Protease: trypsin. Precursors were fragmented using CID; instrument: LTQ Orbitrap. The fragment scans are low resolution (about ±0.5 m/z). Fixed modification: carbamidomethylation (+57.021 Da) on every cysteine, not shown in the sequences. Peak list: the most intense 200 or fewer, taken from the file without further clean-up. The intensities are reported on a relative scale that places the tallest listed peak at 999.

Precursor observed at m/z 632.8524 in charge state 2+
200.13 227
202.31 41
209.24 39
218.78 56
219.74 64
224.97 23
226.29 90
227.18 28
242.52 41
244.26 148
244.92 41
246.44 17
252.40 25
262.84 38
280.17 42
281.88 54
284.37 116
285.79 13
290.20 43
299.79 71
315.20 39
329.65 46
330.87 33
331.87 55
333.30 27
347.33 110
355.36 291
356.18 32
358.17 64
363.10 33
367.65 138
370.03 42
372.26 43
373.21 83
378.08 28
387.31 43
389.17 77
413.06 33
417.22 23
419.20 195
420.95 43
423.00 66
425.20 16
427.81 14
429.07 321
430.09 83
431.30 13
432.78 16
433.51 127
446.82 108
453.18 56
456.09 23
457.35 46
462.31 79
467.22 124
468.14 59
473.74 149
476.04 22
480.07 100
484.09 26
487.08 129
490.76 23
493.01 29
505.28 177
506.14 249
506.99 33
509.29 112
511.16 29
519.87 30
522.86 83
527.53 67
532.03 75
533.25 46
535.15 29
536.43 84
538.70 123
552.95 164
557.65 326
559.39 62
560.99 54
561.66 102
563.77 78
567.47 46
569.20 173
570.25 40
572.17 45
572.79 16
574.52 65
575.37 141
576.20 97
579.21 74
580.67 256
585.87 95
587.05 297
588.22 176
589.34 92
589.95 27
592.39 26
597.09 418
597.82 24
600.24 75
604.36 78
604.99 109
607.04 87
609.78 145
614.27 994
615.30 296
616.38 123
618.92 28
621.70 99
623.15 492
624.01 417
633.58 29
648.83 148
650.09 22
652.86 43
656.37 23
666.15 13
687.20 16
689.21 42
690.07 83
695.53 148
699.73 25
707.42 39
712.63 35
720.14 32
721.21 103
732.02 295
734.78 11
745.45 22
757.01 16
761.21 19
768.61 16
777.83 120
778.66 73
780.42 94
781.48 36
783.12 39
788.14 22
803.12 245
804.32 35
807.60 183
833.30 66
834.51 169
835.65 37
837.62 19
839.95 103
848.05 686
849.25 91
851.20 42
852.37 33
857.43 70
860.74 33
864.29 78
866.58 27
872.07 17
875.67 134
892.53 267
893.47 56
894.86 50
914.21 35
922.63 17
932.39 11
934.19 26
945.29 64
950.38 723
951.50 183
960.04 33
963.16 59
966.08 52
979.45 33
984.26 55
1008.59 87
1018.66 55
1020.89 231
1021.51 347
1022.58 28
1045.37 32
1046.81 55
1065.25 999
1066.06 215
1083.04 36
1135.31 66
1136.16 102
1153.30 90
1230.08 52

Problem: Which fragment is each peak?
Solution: 200.13 (b2); 244.26 (y2); 373.21 (y3); 597.09 (y10²⁺); 614.27 (b6-H2O); 615.30 (b6-H2O iso1); 892.53 (b8); 893.47 (b8 iso1); 950.38 (y8); 951.50 (y8 iso1); 1021.51 (b9); 1022.58 (b9 iso1); 1065.25 (y9); 1066.06 (y9 iso1)

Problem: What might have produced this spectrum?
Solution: AKDFAVLFEPK (near certain, 99%)

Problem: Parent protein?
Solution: dITP/XTP pyrophosphatase (C8U37_109122, A0A2T5IKL8), residues 19 to 29.